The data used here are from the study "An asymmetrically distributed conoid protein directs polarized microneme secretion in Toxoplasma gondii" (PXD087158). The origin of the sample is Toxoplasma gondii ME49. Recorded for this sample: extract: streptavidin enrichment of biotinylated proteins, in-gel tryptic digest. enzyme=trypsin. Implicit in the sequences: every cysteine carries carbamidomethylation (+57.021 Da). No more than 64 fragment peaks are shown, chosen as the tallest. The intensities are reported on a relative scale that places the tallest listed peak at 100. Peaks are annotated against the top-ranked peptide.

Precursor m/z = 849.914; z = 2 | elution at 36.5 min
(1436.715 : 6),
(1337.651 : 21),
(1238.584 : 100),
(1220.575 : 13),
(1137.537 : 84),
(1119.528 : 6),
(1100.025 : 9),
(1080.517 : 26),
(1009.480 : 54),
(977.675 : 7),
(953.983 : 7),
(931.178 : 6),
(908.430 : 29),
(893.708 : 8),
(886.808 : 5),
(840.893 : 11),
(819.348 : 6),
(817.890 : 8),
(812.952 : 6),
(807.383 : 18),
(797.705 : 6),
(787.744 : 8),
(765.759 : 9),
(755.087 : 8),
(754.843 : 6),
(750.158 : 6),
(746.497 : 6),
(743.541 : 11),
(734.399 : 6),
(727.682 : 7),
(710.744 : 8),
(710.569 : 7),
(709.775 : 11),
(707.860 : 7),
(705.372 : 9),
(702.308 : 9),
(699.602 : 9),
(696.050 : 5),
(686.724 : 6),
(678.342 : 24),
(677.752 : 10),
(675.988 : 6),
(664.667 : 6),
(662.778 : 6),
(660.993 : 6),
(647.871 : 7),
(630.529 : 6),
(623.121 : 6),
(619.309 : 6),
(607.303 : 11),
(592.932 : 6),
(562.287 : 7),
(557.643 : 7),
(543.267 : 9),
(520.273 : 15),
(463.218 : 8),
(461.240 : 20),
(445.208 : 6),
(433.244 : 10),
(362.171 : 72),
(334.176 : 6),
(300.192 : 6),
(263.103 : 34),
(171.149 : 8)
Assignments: 520.273 (y6); 607.303 (y7); 678.342 (y8); 807.383 (y9); 908.430 (y10); 1009.480 (y11); 1080.517 (y12); 1137.537 (y13); 1238.584 (y14); 1337.651 (y15); 1436.715 (y16); 263.103 (b2); 362.171 (b3); 461.240 (b4); 562.287 (b5); 619.309 (b6); 1119.528 (y13-H2O); 1220.575 (y14-H2O); 334.176 (a3); 433.244 (a4); 300.192 (VVT internal)
Top hit: FDVVTGATTEASGTGASK
Assignment confidence: secure, 99%
Modifications: none
Formula: C71H115N19O29
Monoisotopic mass: 1697.8108 Da
Backbone bonds with an ion: 11 of 17
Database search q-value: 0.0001
Source protein: signal-recognition-particle GTPase (TGME49_313100, A0A125YIZ8)
Neutral mass: 1697.813 Da